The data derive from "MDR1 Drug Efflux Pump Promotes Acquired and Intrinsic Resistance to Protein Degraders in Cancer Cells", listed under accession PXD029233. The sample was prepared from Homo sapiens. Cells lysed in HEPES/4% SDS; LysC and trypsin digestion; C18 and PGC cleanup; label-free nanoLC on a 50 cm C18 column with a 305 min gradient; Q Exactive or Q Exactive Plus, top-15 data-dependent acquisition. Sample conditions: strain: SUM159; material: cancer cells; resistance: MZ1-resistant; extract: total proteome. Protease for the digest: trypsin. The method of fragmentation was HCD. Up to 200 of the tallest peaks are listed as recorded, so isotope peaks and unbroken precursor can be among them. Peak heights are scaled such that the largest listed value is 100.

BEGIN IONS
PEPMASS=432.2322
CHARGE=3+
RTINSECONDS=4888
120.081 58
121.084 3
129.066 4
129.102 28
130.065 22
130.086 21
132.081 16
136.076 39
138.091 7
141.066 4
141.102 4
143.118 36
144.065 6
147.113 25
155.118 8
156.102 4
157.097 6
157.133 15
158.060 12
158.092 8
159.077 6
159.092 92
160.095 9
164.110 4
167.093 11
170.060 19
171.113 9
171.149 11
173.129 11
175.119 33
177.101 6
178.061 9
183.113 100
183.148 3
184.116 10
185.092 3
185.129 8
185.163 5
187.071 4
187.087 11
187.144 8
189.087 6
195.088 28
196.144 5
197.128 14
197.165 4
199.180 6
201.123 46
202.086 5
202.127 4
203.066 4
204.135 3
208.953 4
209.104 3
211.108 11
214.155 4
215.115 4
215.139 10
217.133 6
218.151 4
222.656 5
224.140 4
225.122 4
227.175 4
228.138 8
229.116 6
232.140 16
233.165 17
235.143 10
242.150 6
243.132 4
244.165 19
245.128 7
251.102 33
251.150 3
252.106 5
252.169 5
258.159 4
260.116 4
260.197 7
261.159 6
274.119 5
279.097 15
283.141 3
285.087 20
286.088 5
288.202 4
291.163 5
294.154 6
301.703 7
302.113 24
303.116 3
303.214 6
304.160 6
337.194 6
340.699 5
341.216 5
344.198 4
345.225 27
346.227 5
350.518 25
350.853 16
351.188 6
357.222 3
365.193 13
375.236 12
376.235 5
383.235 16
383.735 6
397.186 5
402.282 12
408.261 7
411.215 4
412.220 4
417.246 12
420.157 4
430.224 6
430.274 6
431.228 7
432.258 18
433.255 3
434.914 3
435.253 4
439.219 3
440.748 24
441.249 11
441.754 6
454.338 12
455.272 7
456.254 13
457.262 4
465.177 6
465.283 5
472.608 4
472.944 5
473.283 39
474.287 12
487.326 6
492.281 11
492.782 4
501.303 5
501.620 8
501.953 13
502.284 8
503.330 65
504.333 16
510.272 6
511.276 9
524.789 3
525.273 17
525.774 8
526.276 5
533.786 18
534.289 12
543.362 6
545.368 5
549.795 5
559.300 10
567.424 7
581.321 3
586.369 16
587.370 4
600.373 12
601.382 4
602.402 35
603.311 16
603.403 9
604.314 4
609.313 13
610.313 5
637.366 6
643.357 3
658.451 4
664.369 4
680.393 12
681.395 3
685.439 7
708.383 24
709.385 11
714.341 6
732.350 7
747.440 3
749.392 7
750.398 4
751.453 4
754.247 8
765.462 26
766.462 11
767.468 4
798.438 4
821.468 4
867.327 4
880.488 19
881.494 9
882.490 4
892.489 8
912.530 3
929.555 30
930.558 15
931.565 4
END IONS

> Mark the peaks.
[(147.11, "y1 +K"), (303.21, "y2 +R"), (402.28, "y3 +V"), (503.33, "y4 +T"), (252.17, "y4 2+"), (602.40, "y5 +V"), (301.70, "y5 2+"), (765.46, "y6 +Y"), (383.24, "y6 2+"), (880.49, "y7 +D"), (440.75, "y7 2+"), (533.79, "y8 2+ +W"), (229.12, "b2 +EV"), (129.10, "y1-H2O"), (130.09, "y1-NH3"), (525.27, "y8-NH3 2+"), (211.11, "b2-H2O"), (397.19, "b3-H2O"), (201.12, "a2"), (357.22, "int. TVR"), (465.18, "int. WDY"), (136.08, "Imm-Y"), (159.09, "Imm-W"), (160.10, "Imm-W isotope"), (202.13, "a2 isotope"), (383.74, "y6 2+ isotope"), (441.25, "y7 2+ isotope"), (441.75, "y7 2+ 2nd isotope"), (504.33, "y4 isotope"), (525.77, "y8-NH3 2+ isotope"), (526.28, "y8-NH3 2+ 2nd isotope"), (534.29, "y8 2+ isotope"), (603.40, "y5 isotope"), (766.46, "y6 isotope"), (767.47, "y6 2nd isotope"), (881.49, "y7 isotope"), (882.49, "y7 2nd isotope")]

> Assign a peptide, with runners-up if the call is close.
EVWDYVTVRK
Est. probability: 99%
Also possible: none found
Probably co-isolated: AVGHPFVIQLGR, 3+, precursor 431.92. Ions: b2 171.11, y1 175.12, y2 232.14, y3 345.23, b4 365.19, y4 473.28, y5 586.37, b6 609.31, y6 685.44, b7 708.38, b8 821.47, y8 929.56